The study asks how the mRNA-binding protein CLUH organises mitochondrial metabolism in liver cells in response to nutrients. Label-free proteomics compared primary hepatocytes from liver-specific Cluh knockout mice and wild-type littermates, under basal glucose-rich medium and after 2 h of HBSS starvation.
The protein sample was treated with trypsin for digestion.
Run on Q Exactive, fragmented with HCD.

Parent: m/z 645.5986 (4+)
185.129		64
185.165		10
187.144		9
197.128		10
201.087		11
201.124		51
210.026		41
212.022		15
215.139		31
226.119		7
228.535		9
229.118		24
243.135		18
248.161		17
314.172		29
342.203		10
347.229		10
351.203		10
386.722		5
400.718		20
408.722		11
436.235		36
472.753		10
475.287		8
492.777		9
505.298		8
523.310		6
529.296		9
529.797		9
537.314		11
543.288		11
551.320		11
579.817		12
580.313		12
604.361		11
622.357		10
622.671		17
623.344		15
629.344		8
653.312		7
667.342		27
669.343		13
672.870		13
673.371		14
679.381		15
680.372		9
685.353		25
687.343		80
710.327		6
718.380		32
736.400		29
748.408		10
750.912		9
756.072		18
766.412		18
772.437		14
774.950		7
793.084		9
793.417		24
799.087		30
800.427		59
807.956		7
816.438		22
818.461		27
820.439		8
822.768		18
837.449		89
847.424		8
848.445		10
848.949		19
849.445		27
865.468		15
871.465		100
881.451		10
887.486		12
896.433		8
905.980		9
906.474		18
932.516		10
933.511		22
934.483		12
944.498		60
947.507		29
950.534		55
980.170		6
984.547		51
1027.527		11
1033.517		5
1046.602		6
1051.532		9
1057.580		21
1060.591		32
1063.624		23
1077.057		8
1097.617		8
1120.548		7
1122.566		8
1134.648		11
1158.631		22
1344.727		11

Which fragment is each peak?
y(3) +GFK = 351.203, y(5) +SI = 551.320, y(6) +Q = 679.381, y(7) +H = 816.438, y(7)++ = 408.722, y(8) +A = 887.486, y(9) +G = 944.498, y(9)++ = 472.753, y(10) +L = 1057.580, y(10)++ = 529.296, y(11) +T = 1158.631, y(11)++ = 579.817, y(12)++ +V = 629.344, y(13) +S = 1344.727, y(13)++ = 672.870, y(15)++ +GV = 750.912, y(18)++ +HDL = 933.511, y(18)+++ = 622.671, y(20)++ +GM = 1027.527, y(20)+++ = 685.353, y(21)++ +V = 1077.057, y(21)+++ = 718.380, y(22)+++ +I = 756.072, y(23)+++ +E = 799.087, y(24)+++ +A = 822.768, b(2) +LA = 185.129, b(3) +E = 314.172, internal-EIV = 342.203, y(10)++ isotope = 529.797, y(11)++ isotope = 580.313, y(13)++ isotope = 673.371

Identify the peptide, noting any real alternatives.
LAEIVGMHDLGVSVTLGAHQSIGFK
Confidence: 99%
Also possible: n/a
Probably mixed in: RTAVDSGIALLTNFQVTK/3 at m/z 645.36, with y(2) = 248.161, y(3) = 347.229, y(4) = 475.287, b(5) = 543.288, y(5) = 622.357, b(7) = 687.343, y(6) = 736.400, b(8) = 800.427, y(7) = 837.449, b(9) = 871.465, y(8) = 950.534, b(10) = 984.547, y(9) = 1063.624, y(10) = 1134.648